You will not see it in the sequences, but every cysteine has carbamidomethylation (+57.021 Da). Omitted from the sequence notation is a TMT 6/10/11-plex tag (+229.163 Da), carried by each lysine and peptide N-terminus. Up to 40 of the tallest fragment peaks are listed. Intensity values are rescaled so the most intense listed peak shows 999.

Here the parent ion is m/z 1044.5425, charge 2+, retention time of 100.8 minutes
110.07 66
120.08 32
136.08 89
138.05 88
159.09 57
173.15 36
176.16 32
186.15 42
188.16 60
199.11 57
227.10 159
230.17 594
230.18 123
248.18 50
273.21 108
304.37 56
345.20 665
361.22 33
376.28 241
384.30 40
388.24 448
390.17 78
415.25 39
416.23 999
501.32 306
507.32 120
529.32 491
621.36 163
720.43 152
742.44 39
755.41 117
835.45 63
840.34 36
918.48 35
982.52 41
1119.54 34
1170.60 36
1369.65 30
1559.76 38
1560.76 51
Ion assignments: 376.28 y1 +K; 507.32 y2 +M; 621.36 y3 +N; 720.43 y4 +V; 835.45 y5 +D; 982.52 y6 +F; 1170.60 y8 +ST; 1559.76 y11 +PEY; 345.20 b1 +D; 416.23 b2 +A; 529.32 b3 +L; 755.41 b5 +PE; 918.48 b6 +Y; 388.24 a2; 501.32 a3; 199.11 int. PE-CO; 227.10 int. PE; 390.17 int. PEY; 120.08 immonium F; 136.08 immonium Y; 230.17 cleaved tag; 1560.76 y11 iso1
Suggested sequence: DALPEYSTFDVNMK (prob. 99%)
Mods: only the fixed ones | Matched intensity: 84% | Cleavages seen: 11 of 13 | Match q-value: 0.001 | Protein: Large ribosomal subunit protein bL19m (MRPL19, P49406) | Protein positions: 192-205 | Species: Homo sapiens | Order not shown by the fragments: P4-E5, S7-T8

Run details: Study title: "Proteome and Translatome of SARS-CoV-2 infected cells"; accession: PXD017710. Taxonomy: Homo sapiens. The sample: run type: fraction series; material: cells; fraction: 4. Enzymatic digestion was performed using trypsin. Acquisition: HCD on Q Exactive HF.